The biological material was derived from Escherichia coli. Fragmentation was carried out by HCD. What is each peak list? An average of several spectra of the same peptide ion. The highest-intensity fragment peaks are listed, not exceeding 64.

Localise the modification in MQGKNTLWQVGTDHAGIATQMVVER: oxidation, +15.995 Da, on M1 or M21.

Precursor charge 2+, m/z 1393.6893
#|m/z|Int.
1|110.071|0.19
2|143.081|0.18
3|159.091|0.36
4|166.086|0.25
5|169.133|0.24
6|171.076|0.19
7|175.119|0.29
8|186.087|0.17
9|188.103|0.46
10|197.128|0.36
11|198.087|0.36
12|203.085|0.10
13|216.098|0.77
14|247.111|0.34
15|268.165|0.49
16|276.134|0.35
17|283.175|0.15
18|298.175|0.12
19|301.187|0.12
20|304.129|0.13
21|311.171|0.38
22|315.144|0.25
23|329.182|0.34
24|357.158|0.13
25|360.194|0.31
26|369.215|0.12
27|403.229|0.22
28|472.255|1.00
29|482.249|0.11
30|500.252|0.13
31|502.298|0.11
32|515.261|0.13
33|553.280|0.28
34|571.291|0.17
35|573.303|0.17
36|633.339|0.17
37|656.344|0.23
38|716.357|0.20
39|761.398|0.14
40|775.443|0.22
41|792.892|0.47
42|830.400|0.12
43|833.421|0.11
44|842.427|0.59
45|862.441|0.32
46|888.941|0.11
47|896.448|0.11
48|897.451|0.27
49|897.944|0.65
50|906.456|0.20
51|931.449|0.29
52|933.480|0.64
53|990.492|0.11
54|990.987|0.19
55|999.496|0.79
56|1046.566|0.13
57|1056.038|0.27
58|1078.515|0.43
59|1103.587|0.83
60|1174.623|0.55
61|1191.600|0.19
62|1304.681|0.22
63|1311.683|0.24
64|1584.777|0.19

The modification resides on M1; written in full, M(+15.99)QGKNTLWQVGTDHAGIATQMVVER. Putting the modification on M1 matches y8 at 933.480, y18(2+) at 999.496 and y10 at 1103.587; putting it on M21 does not.

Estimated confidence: 0.99
Labelled peaks: 110.07: immonium H; 159.09: immonium W; 175.12: y1; 186.09: int. QG; 188.10: int. NT-CO; 198.09: int. NT-H2O; 216.10: int. NT; 311.17: int. NTL-H2O; 315.14: int. WQ; 329.18: int. NTL; 403.23: y3; 502.30: y4; 515.26: int. NTLW; 633.34: y5; 656.34: y12(2+); 761.40: y6; 792.89: y15(2+); 862.44: y7; 897.45: y17-H2O(2+); 897.94: y17-NH3(2+); 906.46: y17(2+); 933.48: y8; 990.49: y18-H2O(2+); 990.99: y18-NH3(2+); 999.50: y18(2+); 1046.57: y9; 1056.04: y19(2+); 1103.59: y10; 1174.62: y11; 1311.68: y12; 1584.78: y15